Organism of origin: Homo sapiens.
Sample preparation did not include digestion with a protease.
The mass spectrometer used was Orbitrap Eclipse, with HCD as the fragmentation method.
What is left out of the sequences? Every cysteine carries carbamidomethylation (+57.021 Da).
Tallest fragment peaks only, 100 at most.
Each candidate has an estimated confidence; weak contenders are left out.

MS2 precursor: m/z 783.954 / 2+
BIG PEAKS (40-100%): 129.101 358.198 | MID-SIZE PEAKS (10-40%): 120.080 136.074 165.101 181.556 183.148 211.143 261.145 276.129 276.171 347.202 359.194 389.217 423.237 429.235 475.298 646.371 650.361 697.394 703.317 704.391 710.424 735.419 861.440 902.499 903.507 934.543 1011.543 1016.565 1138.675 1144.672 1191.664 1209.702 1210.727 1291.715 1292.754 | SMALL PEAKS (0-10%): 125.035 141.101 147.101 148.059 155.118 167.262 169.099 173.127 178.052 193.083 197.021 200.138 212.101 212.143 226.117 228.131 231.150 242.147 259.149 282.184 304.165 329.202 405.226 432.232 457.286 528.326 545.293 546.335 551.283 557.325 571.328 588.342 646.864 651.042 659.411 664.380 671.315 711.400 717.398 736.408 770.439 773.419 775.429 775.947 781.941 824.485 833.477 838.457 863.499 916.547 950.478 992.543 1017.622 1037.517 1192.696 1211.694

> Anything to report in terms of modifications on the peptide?
No modifications to list.

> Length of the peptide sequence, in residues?
The peptide is 13 residues long.

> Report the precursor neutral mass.
Neutral mass = 2 × (m/z − 1.00728) = 1565.893 Da.

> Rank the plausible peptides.
FKFQLAKFKAPLE (high)

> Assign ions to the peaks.
y3 (358.198), Imm-F (120.080), b10 (1209.702), b2 (276.171), b12^2 (710.424), y4 (429.235), y11^2 (646.371), b3 (423.237), y11 (1291.715), int FQL (389.217), b6 (735.419), y2 (261.145), b9 (1138.675), y10 (1144.672), int AKFK (475.298), y6 (704.391), b3-H2O (405.226), b10-NH3 (1192.696), y5 (557.325), parent-NH3^2 (775.429), b7 (863.499), b5 (664.380), b6-H2O (717.398), b2-NH3 (259.149), y1 (148.059)

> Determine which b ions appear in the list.
b2, b3, b5, b6, b7, b9, b10 and b12.

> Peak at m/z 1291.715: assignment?
mz=1291.715; ion=y11; description=the last 11 residues (FQLAKFKAPLE), charge 1+